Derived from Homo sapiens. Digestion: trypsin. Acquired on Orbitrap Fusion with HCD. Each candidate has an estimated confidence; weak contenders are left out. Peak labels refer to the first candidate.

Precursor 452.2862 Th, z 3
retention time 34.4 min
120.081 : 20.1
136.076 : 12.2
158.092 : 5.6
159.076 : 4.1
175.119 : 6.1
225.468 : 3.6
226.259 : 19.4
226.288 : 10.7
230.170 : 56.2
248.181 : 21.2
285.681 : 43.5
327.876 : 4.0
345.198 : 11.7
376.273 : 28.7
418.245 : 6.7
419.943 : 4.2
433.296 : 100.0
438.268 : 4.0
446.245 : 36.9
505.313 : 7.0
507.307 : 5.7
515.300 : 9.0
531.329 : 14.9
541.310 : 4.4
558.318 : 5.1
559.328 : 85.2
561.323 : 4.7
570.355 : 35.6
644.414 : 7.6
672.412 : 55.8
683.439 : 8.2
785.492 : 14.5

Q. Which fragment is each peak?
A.
376.273 y1
433.296 y2
570.355 y3
285.681 y3 2+
683.439 y4
345.198 b1
446.245 b2
559.328 b3
672.412 b4
785.492 b5
418.245 a2
531.329 a3
644.414 a4
230.170 cleaved tag

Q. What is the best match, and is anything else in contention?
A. [TMT6plex]-DTLILHGK[TMT6plex]
How sure: 99%